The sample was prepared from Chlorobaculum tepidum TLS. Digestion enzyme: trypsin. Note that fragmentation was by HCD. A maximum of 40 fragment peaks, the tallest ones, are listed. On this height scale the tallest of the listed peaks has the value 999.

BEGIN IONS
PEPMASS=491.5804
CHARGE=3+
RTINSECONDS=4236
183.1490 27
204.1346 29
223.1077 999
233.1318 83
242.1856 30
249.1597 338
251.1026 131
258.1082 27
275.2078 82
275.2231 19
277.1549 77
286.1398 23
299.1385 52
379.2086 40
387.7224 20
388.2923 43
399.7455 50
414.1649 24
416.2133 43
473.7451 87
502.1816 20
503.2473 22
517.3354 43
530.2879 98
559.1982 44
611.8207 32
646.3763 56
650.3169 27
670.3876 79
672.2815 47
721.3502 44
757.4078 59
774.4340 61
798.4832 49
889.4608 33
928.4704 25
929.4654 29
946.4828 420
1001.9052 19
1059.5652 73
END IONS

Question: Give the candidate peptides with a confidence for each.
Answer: SYYLGDQEELKK
Certainty: confident, 99%

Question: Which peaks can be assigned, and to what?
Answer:
- a2, 223.1077
- internal-LK, 242.1856
- internal-YL-CO, 249.1597
- b2, 251.1026
- internal-QE, 258.1082
- y2, 275.2078
- internal-YL, 277.1549
- internal-LGD, 286.1398
- y6-NH3++, 379.2086
- y6++, 387.7224
- y3, 388.2923
- b3, 414.1649
- y8++, 473.7451
- internal-DQEE, 502.1816
- y4, 517.3354
- y9++, 530.2879
- y10++, 611.8207
- y5, 646.3763
- y6-NH3, 757.4078
- y6, 774.4340
- y7, 889.4608
- y8-H2O, 928.4704
- y8-NH3, 929.4654
- y8, 946.4828
- y9, 1059.5652
Apparently also in the isolation window: M[Oxidation]IAFSPDGK, charge 2, m/z 491.24; its peaks: y2 204.1346, y4 416.2133, y5 503.2473, y6 650.3169, y7 721.3502